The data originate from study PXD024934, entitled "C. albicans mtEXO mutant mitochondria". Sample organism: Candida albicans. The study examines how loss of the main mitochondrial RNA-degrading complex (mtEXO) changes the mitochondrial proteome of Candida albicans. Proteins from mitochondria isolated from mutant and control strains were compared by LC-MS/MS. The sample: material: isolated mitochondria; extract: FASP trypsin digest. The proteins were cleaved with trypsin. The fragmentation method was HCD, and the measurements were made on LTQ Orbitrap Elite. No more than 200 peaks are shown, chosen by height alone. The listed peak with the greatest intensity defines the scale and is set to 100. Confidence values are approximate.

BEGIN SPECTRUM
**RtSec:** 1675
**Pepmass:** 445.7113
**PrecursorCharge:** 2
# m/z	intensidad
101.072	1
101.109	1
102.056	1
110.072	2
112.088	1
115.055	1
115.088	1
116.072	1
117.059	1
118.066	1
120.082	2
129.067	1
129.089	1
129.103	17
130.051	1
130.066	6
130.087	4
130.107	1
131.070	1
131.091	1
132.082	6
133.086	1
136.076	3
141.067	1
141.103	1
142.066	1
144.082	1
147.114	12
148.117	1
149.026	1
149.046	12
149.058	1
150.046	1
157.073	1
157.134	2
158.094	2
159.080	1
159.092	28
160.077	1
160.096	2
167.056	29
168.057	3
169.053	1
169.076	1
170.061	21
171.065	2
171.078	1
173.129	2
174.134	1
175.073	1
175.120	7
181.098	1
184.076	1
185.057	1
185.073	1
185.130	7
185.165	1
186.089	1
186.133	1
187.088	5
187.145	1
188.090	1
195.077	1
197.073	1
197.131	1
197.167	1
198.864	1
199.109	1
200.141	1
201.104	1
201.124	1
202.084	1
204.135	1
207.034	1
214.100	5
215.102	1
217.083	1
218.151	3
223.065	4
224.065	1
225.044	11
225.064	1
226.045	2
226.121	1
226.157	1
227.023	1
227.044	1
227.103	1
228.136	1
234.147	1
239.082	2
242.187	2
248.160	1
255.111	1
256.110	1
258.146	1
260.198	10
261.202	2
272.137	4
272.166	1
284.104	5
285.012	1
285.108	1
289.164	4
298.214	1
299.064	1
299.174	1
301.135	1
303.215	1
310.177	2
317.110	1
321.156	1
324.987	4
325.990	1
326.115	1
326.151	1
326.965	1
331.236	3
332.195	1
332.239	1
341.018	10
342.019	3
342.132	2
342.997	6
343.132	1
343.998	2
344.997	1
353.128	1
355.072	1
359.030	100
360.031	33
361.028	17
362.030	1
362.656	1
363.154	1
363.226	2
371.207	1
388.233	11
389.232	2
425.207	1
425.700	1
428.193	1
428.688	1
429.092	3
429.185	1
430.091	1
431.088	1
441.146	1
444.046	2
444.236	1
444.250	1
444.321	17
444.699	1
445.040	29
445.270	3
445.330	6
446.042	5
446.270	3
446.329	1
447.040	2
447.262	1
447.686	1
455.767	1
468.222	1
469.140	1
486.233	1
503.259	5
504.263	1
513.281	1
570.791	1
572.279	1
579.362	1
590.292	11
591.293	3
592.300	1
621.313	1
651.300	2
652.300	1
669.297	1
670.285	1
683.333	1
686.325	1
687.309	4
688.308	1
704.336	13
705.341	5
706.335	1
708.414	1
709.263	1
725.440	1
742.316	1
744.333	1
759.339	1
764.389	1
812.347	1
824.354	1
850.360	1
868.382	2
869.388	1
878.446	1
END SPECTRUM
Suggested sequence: WNSDVNR
How sure: 99%
Elemental formula: C37H55N13O13; Error: +4.3 ppm; Backbone bonds with an ion: 6 of 6; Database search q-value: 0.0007; Source protein: Cytochrome c oxidase subunit (COX13, Q5ALV9); Position in protein: 123-129; Observed mass: 889.408 Da; Stretches of unproven order: none
Peak annotations: y1 (175.120), y2 (289.164), y3 (388.233), y4 (503.259), y5 (590.292), y6 (704.336), b2 (301.135), y1-NH3 (158.094), y2-NH3 (272.137), y3-NH3 (371.207), y4-NH3 (486.233), y5-H2O (572.279), y6-H2O (686.325), y6-NH3 (687.309), b2-NH3 (284.104), int(NSD) (317.110), imm(R-NH3) (112.088), imm(W) (159.092), imm(W) 13C (160.096), b2-NH3 13C (285.108), y3 13C (389.232), y4 13C (504.263), y5 13C (591.293), y5 13C2 (592.300), y6-NH3 13C (688.308), y6 13C (705.341)